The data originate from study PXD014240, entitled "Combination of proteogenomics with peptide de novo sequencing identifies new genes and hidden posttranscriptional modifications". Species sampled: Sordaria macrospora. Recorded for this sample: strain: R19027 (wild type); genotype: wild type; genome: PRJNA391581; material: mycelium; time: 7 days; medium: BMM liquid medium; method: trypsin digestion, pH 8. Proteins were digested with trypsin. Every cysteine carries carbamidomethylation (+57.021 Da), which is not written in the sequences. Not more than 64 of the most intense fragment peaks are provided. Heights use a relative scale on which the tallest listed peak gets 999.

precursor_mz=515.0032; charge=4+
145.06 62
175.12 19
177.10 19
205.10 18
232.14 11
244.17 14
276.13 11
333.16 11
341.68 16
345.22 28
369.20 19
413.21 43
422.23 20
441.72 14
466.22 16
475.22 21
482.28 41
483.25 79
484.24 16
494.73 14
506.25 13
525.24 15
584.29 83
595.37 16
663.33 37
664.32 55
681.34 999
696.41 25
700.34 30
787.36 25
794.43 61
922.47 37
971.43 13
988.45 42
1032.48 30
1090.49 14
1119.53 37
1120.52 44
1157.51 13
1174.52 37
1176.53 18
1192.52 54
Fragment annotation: y(1) (175.12) | internal GF-CO (177.10) | internal GF (205.10) | y(2) (232.14) | internal FGA (276.13) | internal GFGA (333.16) | y(3) (369.20) | b(10)++ (466.22) | b(5) (475.22) | b(11)++ (494.73) | y(5) (584.29) | y(6)-H2O (663.33) | y(6)-NH3 (664.32) | y(6) (681.34) | b(7) (700.34) | b(8) (787.36) | y(7) (794.43) | y(9) (922.47) | b(11) (988.45) | b(13)-H2O (1174.52) | b(13) (1192.52)
ID: SGSSRPQSSGGFGAIPTNHGR
Estimated confidence: very high, 99%
Formula: C84H133N31O30
Cleavages seen: 13 of 20
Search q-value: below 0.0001
From protein: non-specific serine/threonine protein kinase (SMACR_00815, A0A8S8ZXH6)
Residues: 127-147
Order not shown by the fragments: S1-R5, P6-Q7, S9-G10, T17-N18